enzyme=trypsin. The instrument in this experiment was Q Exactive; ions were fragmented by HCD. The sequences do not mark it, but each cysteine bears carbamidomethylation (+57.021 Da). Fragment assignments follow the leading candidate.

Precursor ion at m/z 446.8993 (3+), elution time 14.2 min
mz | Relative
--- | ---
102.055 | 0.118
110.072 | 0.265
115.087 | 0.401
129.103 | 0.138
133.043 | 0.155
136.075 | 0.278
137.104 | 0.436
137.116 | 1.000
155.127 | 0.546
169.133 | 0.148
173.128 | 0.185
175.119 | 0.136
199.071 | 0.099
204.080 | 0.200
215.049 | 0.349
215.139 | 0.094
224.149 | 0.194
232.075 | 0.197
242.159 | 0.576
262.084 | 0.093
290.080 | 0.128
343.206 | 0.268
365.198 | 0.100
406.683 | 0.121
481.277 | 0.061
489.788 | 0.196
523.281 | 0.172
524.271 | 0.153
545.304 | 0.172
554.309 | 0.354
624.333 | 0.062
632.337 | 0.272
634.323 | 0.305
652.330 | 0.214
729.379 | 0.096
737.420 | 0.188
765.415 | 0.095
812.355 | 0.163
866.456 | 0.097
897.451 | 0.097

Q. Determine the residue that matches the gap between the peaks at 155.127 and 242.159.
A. Gap 87.032: serine (S), residue mass 87.032.

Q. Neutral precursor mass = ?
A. The calculation (m/z − 1.00728) × 3 returns 1337.676 Da.

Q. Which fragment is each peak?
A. y1 +K[Label:13C(6)15N(2)] = 155.13, y2 +S = 242.16, y3 +T = 343.21, y8^2+ = 489.79, y9^2+ +E = 554.31, y10^2+ +C = 634.32, b2 +AC = 232.08, y1-H2O = 137.12, y2-H2O = 224.15, y8-NH3^2+ = 481.28, y9-H2O^2+ = 545.30, a2 = 204.08, EIR[Label:13C(6)15N(4)]D internal = 524.27, imm E = 102.06, imm C(cam) = 133.04

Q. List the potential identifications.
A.
1) ACEIR[Label:13C(6)15N(4)]DQITSK[Label:13C(6)15N(2)] (secure)